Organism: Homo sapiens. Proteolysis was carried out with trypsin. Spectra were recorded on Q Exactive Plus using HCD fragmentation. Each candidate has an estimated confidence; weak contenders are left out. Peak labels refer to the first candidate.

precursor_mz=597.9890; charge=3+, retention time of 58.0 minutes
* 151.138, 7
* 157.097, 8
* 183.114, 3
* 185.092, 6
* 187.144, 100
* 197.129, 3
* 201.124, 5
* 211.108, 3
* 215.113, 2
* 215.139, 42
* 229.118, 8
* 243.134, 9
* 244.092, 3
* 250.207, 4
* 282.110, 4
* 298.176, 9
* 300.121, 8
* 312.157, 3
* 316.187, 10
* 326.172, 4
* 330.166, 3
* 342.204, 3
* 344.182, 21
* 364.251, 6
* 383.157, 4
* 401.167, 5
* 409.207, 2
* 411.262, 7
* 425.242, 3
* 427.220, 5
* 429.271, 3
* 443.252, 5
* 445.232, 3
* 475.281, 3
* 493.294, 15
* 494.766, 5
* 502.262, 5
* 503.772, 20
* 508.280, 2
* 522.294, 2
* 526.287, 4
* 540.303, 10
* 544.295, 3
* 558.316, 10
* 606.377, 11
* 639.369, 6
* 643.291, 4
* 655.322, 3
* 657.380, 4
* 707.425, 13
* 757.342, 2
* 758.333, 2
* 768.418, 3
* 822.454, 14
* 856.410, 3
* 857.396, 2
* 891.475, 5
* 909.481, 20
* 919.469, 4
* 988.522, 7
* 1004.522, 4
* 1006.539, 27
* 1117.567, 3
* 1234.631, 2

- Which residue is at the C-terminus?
  K = lysine.

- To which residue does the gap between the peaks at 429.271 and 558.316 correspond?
  Observed difference: 129.045. Matching residue: glutamate (E). Residue mass: 129.043.

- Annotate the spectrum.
  151.14: y1; 157.10: internal PS-CO; 185.09: internal PS; 187.14: a2; 197.13: b2-H2O; 201.12: internal EV-CO; 211.11: internal EV-H2O; 215.14: b2; 229.12: internal EV; 243.13: internal LE; 244.09: internal EN; 250.21: y2; 282.11: internal PSD-H2O; 298.18: b3-H2O; 300.12: internal PSD; 312.16: internal DTI-H2O; 316.19: b3; 326.17: internal VEP; 330.17: internal DTI; 342.20: internal LEV; 344.18: internal TLE; 364.25: y3; 401.17: internal PSDT; 411.26: b4-H2O; 429.27: b4; 443.25: internal TLEV; 475.28: y4-H2O; 493.29: y4; 494.77: y9-H2O++; 503.77: y9++; 540.30: b5-H2O; 558.32: b5; 606.38: y5; 639.37: b6-H2O; 643.29: internal PSDTIE; 657.38: b6; 707.43: y6; 768.42: b7-H2O; 822.45: y7; 891.48: y8-H2O; 909.48: y8; 988.52: y9-H2O; 1006.54: y9; 1117.57: y10-H2O

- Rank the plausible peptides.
  TITLEVEPSDTIENVK(+4), near certain, 99%